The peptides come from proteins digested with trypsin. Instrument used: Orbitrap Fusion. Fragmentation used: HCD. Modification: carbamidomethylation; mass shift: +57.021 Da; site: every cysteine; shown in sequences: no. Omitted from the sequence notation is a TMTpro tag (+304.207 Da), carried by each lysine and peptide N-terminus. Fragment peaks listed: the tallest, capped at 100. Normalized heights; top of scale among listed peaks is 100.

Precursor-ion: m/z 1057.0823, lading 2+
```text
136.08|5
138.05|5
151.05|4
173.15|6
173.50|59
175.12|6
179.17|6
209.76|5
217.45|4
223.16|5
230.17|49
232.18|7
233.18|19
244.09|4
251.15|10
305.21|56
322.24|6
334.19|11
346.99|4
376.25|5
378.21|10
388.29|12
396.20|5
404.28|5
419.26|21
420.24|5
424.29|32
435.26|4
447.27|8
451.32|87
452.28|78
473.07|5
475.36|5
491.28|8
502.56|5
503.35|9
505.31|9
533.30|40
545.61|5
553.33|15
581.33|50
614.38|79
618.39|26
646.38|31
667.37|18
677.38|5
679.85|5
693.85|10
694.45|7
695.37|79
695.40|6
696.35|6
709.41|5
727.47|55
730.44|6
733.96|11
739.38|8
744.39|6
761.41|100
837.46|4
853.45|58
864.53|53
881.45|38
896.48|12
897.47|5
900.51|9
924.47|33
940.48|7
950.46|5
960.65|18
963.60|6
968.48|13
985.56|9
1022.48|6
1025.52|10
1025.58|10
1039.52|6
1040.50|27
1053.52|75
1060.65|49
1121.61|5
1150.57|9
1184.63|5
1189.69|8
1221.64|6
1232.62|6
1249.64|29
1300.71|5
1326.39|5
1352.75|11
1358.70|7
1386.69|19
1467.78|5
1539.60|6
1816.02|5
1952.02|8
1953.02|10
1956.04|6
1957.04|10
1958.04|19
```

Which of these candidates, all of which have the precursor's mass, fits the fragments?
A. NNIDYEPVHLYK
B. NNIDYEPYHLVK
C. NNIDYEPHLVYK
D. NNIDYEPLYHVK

Pick A, NNIDYEPVHLYK. Looking at matched b and y ions, we get 19 for A, 13 for B, 14 for C and 13 for D.

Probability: 99%
Peak labels: {"451.32": "y1", "614.38": "y2", "727.47": "y3", "864.53": "y4", "963.60": "y5", "1060.65": "y6", "1189.69": "y7", "1352.75": "y8", "1467.78": "y9", "419.26": "b1", "533.30": "b2", "646.38": "b3", "761.41": "b4", "924.47": "b5", "1053.52": "b6", "1150.57": "b7", "1249.64": "b8", "1386.69": "b9", "693.85": "b9^2", "744.39": "b4-NH3", "1232.62": "b8-NH3", "505.31": "a2", "618.39": "a3", "896.48": "a5", "1025.52": "a6", "1221.64": "a8", "1358.70": "a9", "223.16": "internal HL-CO", "251.15": "internal HL", "334.19": "internal PVH", "447.27": "internal PVHL", "136.08": "Imm-Y", "305.21": "intact tag"}